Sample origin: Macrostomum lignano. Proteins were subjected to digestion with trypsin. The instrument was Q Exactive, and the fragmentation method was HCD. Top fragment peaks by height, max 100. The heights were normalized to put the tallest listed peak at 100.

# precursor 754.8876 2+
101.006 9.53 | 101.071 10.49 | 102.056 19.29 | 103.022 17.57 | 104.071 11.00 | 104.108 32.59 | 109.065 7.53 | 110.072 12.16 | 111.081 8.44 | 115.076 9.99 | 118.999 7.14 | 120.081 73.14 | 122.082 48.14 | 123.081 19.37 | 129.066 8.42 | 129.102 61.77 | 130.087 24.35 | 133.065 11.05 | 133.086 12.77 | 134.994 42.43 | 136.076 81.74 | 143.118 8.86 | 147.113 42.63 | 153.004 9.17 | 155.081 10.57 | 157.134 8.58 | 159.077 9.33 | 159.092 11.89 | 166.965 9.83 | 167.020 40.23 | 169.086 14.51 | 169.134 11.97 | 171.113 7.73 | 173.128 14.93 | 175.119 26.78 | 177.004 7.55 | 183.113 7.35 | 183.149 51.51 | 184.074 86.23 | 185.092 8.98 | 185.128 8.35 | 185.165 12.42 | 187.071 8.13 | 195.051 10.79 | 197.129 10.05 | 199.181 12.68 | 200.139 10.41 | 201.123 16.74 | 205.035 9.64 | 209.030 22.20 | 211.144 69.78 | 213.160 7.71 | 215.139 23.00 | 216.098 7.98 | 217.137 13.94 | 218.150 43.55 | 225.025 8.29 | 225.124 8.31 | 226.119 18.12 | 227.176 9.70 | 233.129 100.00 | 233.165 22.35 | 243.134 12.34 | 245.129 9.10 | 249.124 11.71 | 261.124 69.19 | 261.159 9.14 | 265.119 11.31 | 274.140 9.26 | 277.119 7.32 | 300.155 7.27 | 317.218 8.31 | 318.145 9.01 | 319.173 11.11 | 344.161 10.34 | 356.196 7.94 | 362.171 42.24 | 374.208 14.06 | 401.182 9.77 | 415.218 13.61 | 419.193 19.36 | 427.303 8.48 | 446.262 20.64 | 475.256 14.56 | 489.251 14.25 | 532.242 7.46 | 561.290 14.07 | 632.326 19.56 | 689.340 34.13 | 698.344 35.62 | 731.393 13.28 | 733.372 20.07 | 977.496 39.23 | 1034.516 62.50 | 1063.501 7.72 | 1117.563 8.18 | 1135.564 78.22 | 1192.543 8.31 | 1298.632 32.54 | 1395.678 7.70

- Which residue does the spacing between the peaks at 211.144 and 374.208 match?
  Taking the difference yields 163.064, in agreement with tyrosine (Y), residue mass 163.063.

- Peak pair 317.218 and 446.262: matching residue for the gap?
  The interval measures 129.044 and matches glutamate (E), residue mass 129.043.

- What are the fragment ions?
  147.113 -> y1 +K, 218.150 -> y2 +A, 317.218 -> y3 +V, 446.262 -> y4 +E, 561.290 -> y5 +D, 632.326 -> y6 +A, 733.372 -> y7 +T, 977.496 -> y9 +PF, 489.251 -> y9++, 1034.516 -> y10 +G, 1135.564 -> y11 +T, 1298.632 -> y12 +Y, 1395.678 -> y13 +P, 698.344 -> y13++, 211.144 -> b2 +IP, 374.208 -> b3 +Y, 475.256 -> b4 +T, 1063.501 -> b10, 1192.543 -> b11 +E, 129.102 -> y1-H2O, 130.087 -> y1-NH3, 200.139 -> y2-H2O, 201.123 -> y2-NH3, 1117.563 -> y11-H2O, 689.340 -> y13-H2O++, 356.196 -> b3-H2O, 183.149 -> a2, 143.118 -> VA-CO internal, 155.081 -> GP internal, 159.077 -> TG internal, 171.113 -> VA internal, 187.071 -> AD internal, 233.129 -> PY-CO internal, 245.129 -> PF internal, 249.124 -> FT internal, 261.124 -> PY internal, 265.119 -> YT internal, 300.155 -> EVA internal, 344.161 -> PYT-H2O internal, 362.171 -> PYT internal, 419.193 -> PYTG internal, 532.242 -> PFTAD internal, 102.056 -> Imm-E, 120.081 -> Imm-F, 136.076 -> Imm-Y

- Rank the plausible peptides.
  1. IPYTGPFTADEVAK | firm, 99%

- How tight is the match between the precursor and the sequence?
  Against the calculated m/z of 754.8852, the error is +3.2 ppm.